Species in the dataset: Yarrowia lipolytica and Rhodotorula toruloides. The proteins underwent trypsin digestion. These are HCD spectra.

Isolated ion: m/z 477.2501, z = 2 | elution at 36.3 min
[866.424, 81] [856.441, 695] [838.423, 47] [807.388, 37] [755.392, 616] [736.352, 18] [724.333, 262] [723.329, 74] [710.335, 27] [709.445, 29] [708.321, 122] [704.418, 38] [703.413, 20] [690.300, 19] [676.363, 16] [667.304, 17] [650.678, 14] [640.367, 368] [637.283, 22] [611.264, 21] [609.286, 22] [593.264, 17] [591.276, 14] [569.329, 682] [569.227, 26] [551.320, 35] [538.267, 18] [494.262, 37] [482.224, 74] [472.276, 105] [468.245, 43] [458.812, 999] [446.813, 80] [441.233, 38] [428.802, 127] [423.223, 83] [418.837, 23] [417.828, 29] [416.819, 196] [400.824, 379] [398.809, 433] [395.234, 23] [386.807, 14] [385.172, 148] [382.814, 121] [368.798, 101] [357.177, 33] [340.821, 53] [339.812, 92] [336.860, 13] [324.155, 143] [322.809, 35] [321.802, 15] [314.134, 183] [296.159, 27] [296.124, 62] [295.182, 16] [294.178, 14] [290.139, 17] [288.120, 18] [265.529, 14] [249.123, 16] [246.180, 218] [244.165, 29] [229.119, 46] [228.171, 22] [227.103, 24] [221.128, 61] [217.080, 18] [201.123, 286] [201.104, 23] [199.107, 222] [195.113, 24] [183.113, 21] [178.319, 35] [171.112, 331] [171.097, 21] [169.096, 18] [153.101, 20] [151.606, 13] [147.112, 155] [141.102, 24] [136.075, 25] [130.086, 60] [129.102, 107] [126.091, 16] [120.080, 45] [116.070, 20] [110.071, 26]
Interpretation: PTDAPPEVK
Reliability: 99%
Molecular formula: C42H68N10O15
Mass error: -1.0 ppm
Intensity explained: 56%
Bonds covered: 7 of 8
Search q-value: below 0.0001
Neutral mass: 952.486 Da
Peptide ends: one end was not made by the enzyme
Stretches of unproven order: P6-E7
Annotated peaks: 129.102 [y1-H2O+], 130.086 [y1-NH3+], 141.102 [int(AP-CO)], 147.112 [y1+], 169.096 [int(AP)], 171.112 [a2+], 195.113 [int(PP)], 199.107 [b2+], 201.123 [int(EV-CO)], 217.080 [int(TD)], 227.103 [int(PE)], 228.171 [y2-H2O+], 229.119 [int(EV)], 246.180 [y2+], 288.120 [int(TDA)], 296.124 [b3-H2O+], 314.134 [b3+], 324.155 [int(PPE)], 357.177 [a4+], 385.172 [b4+], 423.223 [int(PPEV)], 468.245 [parent-H2O++], 472.276 [y4+], 482.224 [b5+], 551.320 [y5-H2O+], 569.329 [y5+], 640.367 [y6+], 708.321 [b7+], 755.392 [y7+], 807.388 [b8+], 838.423 [y8-H2O+], 856.441 [y8+]